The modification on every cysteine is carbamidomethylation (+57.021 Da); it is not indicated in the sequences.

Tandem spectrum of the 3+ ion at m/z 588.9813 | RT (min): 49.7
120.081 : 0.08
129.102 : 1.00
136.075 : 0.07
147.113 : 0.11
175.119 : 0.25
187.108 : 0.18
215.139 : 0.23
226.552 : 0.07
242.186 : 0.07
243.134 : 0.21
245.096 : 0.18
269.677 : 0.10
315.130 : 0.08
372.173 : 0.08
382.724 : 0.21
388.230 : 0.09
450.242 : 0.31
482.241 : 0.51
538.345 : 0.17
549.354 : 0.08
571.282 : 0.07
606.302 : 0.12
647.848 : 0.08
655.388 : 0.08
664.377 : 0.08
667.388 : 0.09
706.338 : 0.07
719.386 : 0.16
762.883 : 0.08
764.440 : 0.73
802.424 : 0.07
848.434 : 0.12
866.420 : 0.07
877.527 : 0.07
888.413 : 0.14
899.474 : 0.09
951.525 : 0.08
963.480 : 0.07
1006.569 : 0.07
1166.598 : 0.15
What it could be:
  IEEVKCEIPEHLLR: almost certain
Modified residues: only the fixed ones
Chemical formula: C77H129N21O24S
Calculated mass: 1763.9240 Da
Mass error: -1.1 ppm
Cleavages seen: 10 of 13
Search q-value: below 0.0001
Protein's organism: Fervidobacterium pennivorans
Precursor neutral mass: 1763.922 Da
Specificity: one end was not made by the enzyme
Residues whose order the peaks leave open: I1-E2, H11-L13
Marked peaks:
175.12 → y1
215.14 → a2
243.13 → b2
269.68 → y4++
372.17 → b3
382.72 → y6++
538.35 → y4
647.85 → y10++
667.39 → y5
764.44 → y6
877.53 → y7
888.41 → b7
1006.57 → y8
1166.60 → y9

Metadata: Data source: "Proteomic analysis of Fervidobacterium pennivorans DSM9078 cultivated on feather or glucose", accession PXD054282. Organism: Fervidobacterium pennivorans DSM 9078. Sample details: strain: DSM 9078; genome: CP003260. Peptides were produced with trypsin as the protease. The mass spectrometer was Orbitrap Exploris 480.